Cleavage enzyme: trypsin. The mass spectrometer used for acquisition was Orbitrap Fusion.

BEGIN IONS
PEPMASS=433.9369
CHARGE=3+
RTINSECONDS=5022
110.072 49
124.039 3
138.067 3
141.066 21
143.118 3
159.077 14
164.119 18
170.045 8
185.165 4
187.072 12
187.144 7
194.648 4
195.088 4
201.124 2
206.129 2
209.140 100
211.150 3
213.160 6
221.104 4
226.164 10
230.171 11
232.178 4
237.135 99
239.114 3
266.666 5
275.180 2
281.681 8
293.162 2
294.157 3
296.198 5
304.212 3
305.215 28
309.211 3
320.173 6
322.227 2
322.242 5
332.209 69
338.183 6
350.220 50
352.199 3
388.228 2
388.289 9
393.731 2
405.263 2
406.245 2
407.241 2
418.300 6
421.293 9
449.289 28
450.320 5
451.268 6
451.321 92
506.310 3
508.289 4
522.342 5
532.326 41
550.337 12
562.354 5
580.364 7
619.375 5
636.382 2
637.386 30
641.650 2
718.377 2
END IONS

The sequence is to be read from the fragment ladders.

Neutral mass 1298.789 Da (precursor m/z 433.9369, 3+).

From a start of water plus a proton (19.018), the y ions read from the C-terminal end:
y1 451.321: +432.303 = K(+304.21)
y2 580.364: +129.043 = E
y3 637.386: +57.022 = G
Remainder from the last y ion to MH+: 662.41 = residues not identified by this step

b series, N-terminal residue first, counted from a proton (1.007):
b2 237.135: +236.128 = a gap that may be H + V (this step gives no order)
b3 350.220: +113.085 = L/I
b4 449.289: +99.069 = V
b5 550.337: +101.048 = T

Given the precursor mass, the b ion at 550.337 and the y ion at 637.386 break bonds that are 113.08 apart: L/I

Reading, N- to C-terminus: [236.128]LVTLGEK[+304.2071] (unresolved stretches are given as masses). Mass does not tell L from I, so L stands for either.

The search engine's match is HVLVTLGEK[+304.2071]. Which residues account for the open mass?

Gap 236.128 -> HV (236.127)
Its calculated mass is 1298.788 Da, and the precursor gives 1298.789.

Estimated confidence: 99%
Annotation:
451.321 → y1
226.164 → y1²⁺
580.364 → y2
637.386 → y3
237.135 → b2
350.220 → b3
449.289 → b4
550.337 → b5
562.354 → y2-H2O
281.681 → y2-H2O²⁺
619.375 → y3-H2O
532.326 → b5-H2O
266.666 → b5-H2O²⁺
209.140 → a2
322.227 → a3
421.293 → a4
522.342 → a5
159.077 → GE-CO internal
185.165 → VL-CO internal
187.072 → GE internal
201.124 → VT internal
213.160 → VL internal
110.072 → immonium H
305.215 → tag ion